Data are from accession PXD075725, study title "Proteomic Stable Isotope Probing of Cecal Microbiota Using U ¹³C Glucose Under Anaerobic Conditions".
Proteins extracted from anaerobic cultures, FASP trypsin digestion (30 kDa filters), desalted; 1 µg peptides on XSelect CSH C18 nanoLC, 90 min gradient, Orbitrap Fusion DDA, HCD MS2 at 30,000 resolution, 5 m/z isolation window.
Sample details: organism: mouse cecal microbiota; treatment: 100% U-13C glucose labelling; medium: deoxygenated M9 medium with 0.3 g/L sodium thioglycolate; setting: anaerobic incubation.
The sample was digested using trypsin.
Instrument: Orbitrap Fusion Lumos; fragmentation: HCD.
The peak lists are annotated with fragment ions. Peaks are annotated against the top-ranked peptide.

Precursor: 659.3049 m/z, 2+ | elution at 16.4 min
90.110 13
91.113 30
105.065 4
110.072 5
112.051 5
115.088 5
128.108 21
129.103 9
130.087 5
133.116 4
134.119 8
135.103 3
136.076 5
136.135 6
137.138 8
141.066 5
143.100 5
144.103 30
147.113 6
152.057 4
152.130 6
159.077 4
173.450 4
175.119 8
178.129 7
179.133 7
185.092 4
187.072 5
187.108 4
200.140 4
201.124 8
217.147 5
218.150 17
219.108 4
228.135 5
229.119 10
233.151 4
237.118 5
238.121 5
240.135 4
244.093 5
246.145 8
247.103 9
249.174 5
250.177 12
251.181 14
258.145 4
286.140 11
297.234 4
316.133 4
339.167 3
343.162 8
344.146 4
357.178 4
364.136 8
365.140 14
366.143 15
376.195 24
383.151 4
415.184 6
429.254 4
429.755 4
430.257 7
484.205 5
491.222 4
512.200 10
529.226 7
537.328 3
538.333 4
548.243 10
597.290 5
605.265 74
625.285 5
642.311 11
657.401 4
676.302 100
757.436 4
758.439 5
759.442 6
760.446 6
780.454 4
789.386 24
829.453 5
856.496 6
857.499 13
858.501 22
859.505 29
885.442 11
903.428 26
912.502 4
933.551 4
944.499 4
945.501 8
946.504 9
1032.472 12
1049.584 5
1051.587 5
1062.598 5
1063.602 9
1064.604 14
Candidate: none found
Neutral mass: 1316.595 Da